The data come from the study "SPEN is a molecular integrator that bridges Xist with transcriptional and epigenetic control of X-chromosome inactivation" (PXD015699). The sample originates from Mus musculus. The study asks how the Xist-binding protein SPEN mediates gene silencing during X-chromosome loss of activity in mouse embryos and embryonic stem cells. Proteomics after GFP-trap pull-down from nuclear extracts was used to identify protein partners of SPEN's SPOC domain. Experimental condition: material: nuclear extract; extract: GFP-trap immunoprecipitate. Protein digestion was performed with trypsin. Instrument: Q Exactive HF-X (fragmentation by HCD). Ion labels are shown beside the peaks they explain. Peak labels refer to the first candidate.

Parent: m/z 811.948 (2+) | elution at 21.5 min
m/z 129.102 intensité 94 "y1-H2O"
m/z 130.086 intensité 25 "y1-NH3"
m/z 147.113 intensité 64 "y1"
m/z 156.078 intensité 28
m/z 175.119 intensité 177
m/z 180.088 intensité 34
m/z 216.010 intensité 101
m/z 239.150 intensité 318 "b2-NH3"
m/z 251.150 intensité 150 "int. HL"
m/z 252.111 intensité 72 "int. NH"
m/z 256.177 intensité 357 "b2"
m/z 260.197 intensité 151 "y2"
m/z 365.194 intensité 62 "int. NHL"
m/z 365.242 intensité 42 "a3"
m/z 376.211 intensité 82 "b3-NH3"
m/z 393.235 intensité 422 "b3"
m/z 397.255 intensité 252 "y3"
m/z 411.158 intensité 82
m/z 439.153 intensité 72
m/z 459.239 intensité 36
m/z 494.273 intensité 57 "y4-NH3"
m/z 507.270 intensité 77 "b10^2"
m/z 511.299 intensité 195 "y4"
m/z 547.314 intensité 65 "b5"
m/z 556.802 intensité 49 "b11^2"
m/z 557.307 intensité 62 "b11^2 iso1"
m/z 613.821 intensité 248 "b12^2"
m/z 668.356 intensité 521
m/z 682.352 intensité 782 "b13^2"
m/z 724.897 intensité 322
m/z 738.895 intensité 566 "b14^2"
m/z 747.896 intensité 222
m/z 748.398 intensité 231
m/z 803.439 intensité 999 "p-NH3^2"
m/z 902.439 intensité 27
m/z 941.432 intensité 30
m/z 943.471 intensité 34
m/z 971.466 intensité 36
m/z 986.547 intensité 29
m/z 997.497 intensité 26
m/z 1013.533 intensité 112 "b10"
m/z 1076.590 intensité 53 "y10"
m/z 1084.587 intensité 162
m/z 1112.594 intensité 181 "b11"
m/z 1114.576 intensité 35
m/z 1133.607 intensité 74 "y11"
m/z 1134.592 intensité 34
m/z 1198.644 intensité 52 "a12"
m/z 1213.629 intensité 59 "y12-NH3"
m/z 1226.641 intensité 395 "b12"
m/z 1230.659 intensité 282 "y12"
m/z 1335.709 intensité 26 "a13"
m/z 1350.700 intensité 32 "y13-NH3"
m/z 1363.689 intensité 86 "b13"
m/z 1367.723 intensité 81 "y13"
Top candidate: VRHPGGPSPQVNHLK (0.99)
Explained intensity: 75%